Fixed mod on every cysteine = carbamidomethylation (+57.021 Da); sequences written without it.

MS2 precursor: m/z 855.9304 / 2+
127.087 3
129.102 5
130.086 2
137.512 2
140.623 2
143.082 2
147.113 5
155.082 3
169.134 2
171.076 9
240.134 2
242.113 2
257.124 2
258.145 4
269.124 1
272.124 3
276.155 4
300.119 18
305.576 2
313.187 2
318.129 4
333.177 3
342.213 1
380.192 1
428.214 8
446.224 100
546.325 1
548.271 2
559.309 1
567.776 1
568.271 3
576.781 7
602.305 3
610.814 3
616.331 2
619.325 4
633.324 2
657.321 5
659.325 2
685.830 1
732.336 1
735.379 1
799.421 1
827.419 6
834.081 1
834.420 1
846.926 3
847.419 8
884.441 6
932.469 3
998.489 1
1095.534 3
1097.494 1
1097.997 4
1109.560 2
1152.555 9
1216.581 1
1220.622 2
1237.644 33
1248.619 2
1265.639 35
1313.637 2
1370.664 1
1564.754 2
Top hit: GPSGFRGPAGPNGIP(ox)GEK (80%); alternatively GPSGRFGPAGPNGIP(ox)GEK (10%)
The order of two neighbouring residues is in doubt.
Precursor neutral mass: 1709.846 Da
Matched peaks under the best match: 127.087 = a_2, 129.102 = y_1-H2O, 130.086 = y_1-NH3, 143.082 = int. P(ox)G-CO, 147.113 = y_1, 155.082 = b_2, 171.076 = int. P(ox)G, 242.113 = b_3, 258.145 = y_2-H2O, 269.124 = int. GPN, 276.155 = y_2, 300.119 = int. P(ox)GE, 333.177 = y_3, 428.214 = y_4-H2O, 446.224 = y_4, 548.271 = b_12²⁺, 559.309 = y_5, 567.776 = b_13-H2O²⁺, 568.271 = b_13-NH3²⁺, 576.781 = b_13²⁺, 602.305 = b_6, 616.331 = y_6, 633.324 = b_14²⁺, 659.325 = b_7, 735.379 = y_15²⁺, 799.421 = a_9, 827.419 = b_9, 846.926 = p-H2O²⁺, 847.419 = p-NH3²⁺, 884.441 = b_10, 1095.534 = b_12, 1109.560 = y_12, 1152.555 = b_13, 1237.644 = a_14, 1248.619 = b_14-NH3, 1265.639 = b_14, 1564.754 = b_17

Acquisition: Sampled organism(s): Mus musculus. Sample details: treatment: pulsed SILAC heavy lysine diet. Proteins were digested with trypsin. The technique used to fragment the peptides was HCD.